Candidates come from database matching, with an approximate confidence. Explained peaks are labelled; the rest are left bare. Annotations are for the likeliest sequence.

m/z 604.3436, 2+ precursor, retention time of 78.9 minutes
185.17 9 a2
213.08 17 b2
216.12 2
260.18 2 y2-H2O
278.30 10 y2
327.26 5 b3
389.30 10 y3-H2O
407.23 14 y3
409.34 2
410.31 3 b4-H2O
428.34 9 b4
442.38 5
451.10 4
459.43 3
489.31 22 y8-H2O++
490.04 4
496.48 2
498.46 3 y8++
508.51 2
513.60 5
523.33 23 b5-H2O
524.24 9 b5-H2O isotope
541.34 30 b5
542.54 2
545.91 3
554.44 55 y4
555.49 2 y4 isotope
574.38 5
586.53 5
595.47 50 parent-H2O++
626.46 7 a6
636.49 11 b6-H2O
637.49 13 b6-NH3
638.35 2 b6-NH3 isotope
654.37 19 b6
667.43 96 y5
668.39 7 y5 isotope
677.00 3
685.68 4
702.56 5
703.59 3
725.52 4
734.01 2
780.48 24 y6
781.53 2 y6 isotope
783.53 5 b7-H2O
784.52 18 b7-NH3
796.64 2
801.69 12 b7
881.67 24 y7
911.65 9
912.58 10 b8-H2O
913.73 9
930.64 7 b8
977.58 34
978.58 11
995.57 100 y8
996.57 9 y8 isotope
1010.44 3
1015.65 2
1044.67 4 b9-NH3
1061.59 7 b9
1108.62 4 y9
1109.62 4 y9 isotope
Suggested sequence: VLNTLLFEMK
Estimated probability: 0.99
Alternatives: -
PTMs: none | Calculated mass: 1206.6682 Da | Mass error: +3.7 ppm | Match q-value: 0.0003 | Measured neutral mass: 1206.673 Da | Order not shown by the fragments: none

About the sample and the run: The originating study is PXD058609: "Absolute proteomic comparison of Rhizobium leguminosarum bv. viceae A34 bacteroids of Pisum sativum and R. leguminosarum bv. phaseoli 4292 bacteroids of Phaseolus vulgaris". Proteolysis was carried out with trypsin. The peptide ions were fragmented by CID; the mass spectrometer was LTQ Orbitrap. Fragment tolerance: 0.5 m/z.